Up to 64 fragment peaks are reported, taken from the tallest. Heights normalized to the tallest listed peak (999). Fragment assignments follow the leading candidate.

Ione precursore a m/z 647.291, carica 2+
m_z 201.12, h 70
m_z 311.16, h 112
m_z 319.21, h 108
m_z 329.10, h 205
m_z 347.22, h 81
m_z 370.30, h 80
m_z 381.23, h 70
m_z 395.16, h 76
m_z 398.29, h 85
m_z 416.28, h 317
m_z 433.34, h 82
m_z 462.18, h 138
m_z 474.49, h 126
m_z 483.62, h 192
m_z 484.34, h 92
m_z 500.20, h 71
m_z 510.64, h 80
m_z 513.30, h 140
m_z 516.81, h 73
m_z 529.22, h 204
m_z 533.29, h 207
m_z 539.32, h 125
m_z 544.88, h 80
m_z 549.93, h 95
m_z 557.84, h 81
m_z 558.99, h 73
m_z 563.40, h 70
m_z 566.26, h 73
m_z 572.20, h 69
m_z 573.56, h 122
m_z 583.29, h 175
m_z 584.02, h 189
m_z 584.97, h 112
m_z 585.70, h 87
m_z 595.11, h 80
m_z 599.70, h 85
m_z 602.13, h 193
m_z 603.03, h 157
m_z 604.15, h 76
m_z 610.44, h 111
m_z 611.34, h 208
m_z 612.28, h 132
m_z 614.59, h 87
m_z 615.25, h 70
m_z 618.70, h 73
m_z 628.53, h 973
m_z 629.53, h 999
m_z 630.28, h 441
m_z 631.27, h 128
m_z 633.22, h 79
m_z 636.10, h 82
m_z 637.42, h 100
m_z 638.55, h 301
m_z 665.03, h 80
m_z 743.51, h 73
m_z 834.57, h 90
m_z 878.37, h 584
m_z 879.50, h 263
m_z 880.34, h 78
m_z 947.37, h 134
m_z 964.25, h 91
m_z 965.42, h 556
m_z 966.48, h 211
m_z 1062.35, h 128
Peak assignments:
  311.16 b4-18
  329.10 b4
  347.22 y3
  416.28 b5
  513.30 b6
  533.29 y5
  583.29 y11^2
  638.55 precursor-18^2
  878.37 y8
  879.50 y8 13C
  947.37 b10
  965.42 y9
  966.48 y9 13C
  1062.35 b11
Best hit: AGAESPTM[Oxidation]SVDGR
Posterior probability: 0.98
Formula: C50H84N16O22S | Theoretical neutral mass: 1292.5667 Da | Matched intensity: 32% | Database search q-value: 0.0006 | Precursor neutral mass: 1292.567 Da | Stretches of unproven order: A1-G2, A3-E4, T7-M8, S9-V10, G12-R13

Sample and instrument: The material is from Homo sapiens. The sample: strain: MCF7; material: cells; treatment: pull-down with anti-ZNF217 antibody (RIME). Protease for the digest: trypsin. The measurements used LTQ Orbitrap as the mass spectrometer and CID for fragmentation. Expect fragment mass errors of up to 0.5 m/z.